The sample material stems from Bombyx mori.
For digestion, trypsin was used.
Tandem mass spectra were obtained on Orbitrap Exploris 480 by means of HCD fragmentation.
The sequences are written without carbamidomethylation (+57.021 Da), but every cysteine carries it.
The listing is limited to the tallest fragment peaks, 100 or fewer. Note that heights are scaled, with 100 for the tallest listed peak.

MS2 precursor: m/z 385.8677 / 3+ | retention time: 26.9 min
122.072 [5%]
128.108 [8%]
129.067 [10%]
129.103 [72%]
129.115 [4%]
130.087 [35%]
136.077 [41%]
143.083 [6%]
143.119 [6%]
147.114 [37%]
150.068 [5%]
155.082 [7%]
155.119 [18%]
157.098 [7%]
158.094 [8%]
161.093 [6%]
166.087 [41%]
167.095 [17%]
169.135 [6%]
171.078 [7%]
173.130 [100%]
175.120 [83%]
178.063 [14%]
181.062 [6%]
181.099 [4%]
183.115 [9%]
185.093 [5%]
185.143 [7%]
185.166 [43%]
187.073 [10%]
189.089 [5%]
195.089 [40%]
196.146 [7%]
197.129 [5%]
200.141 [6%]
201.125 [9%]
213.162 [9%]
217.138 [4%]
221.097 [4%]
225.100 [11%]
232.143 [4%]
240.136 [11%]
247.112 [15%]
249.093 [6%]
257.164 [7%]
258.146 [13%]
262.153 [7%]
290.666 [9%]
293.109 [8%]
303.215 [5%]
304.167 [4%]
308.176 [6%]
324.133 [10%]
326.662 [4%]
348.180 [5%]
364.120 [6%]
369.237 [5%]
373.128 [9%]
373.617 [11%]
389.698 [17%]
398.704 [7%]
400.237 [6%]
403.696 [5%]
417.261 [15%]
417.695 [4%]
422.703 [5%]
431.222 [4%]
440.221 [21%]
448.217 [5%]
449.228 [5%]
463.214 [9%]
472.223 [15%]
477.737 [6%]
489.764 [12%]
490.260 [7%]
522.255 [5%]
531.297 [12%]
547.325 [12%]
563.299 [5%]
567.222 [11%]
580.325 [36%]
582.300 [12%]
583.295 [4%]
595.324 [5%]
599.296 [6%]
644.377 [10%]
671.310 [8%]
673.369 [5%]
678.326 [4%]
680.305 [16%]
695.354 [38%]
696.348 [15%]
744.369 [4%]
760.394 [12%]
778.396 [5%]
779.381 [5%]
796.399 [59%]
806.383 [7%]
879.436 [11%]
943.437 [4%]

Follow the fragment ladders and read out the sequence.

The precursor sits at m/z 385.8677 with charge 3+, so the neutral mass is 1154.581 Da.

y ions read from the C-terminal end; the starting point is water plus a proton (19.018):
y1 175.120: +156.102 = R
y2 303.215: +128.095 = K
y3 417.261: +114.046 = N
y4 580.325: +163.064 = Y
y5 695.354: +115.029 = D
y6 796.399: +101.045 = T
y7 943.437: +147.038 = M(+15.99)
The whole peptide (MH+) lies 212.15 above the last y ion, matching possibly L/I + V (order not shown)

Reading, N- to C-terminus: {212.15}M[+15.9949]TDYNKR (unresolved stretches are given as masses).

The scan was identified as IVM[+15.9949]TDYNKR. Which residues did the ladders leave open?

IV accounts for the 212.15 gap (calc. 212.152).
Peptide mass: 1154.575 Da (calculated).

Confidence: high, 99%
Peak assignments: 129.115 (Imm-R); 136.077 (Imm-Y); 158.094 (y1-NH3); 175.120 (y1); 185.166 (a2); 213.162 (b2); 290.666 (y4++); 303.215 (y2); 348.180 (y5++); 364.120 (internal M[+15.9949]TD); 389.698 (y6-H2O++); 398.704 (y6++); 400.237 (y3-NH3); 417.261 (y3); 440.221 (y7-CH4SO++); 463.214 (y7-H2O++); 472.223 (y7++); 563.299 (y4-NH3); 580.325 (y4); 678.326 (y5-NH3); 695.354 (y5); 778.396 (y6-H2O); 779.381 (y6-NH3); 796.399 (y6); 879.436 (y7-CH4SO); 943.437 (y7)